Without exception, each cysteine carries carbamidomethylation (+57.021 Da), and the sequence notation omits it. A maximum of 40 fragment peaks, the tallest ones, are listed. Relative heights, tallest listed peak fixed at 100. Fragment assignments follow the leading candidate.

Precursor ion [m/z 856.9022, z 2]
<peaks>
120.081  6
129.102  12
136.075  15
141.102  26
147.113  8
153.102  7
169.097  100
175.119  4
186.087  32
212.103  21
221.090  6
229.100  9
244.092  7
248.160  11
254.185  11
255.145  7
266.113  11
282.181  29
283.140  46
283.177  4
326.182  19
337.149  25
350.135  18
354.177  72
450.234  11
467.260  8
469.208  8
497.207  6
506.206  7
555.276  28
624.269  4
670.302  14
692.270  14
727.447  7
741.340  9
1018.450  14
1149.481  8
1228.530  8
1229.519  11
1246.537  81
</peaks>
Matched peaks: 147.113 = y(1); 248.160 = y(2); 555.276 = y(5); 670.302 = y(6); 741.340 = y(7); 1018.450 = y(9); 1149.481 = y(10); 1246.537 = y(11); 186.087 = b(2); 283.140 = b(3); 354.177 = b(4); 467.260 = b(5); 129.102 = y(1)-H2O; 1228.530 = y(11)-H2O; 1229.519 = y(11)-NH3; 266.113 = b(3)-NH3; 337.149 = b(4)-NH3; 450.234 = b(5)-NH3; 255.145 = a(3); 326.182 = a(4); 141.102 = int. PA-CO; 169.097 = int. PA; 212.103 = int. NP; 229.100 = int. PM; 244.092 = int. ADG; 282.181 = int. PAI; 506.206 = int. PMYN; 692.270 = int. PMYNAD; 136.075 = immonium Y
Best candidate: ANPAIPMYNADGSYTK, confident, 99%
Formula: C75H113N19O25S
Calculated monoisotopic mass: 1711.7876 Da
Precursor error: +1.3 ppm
Bonds covered: 11 of 15
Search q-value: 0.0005
Observed mass: 1711.790 Da
Residues whose order the peaks leave open: A1-N2, Y8-N9, G12-Y14

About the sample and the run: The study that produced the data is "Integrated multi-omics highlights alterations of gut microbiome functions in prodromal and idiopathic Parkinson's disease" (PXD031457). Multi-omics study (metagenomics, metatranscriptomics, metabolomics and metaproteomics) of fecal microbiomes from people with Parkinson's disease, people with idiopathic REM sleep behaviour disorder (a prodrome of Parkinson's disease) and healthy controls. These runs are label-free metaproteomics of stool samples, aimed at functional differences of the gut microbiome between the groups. Experimental condition: organism: human gut metagenome; material: feces. enzyme=trypsin. The peptides were measured on Q Exactive HF.